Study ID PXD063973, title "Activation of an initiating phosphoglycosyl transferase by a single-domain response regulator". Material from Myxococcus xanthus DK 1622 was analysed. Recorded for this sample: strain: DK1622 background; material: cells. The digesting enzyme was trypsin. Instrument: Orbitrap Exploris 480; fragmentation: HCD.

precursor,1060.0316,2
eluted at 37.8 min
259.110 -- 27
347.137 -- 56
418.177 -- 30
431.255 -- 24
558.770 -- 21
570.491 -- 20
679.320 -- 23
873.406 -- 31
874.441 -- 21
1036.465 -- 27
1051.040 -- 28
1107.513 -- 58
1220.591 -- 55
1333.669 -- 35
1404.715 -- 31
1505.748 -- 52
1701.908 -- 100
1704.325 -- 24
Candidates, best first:
  TMNAPVTAIIAYDTAFYEK (fairly confident, 90%)
Modified residues: none
Elemental formula: C97H147N21O30S
Precursor error: +6.7 ppm
Intensity explained: 57%
Bonds covered: 9 of 18
Protein match: Putative NADH dehydrogenase/NAD(P)H nitroreductase MXAN_7067 (MXAN_7067, Q1CWP3)
Precursor neutral mass: 2118.049 Da
Ion assignments: 1107.513 (y9), 347.137 (b3), 1220.591 (y10), 1505.748 (y13), 1333.669 (y11), 1404.715 (y12), 873.406 (y7), 418.177 (b4), 1036.465 (y8)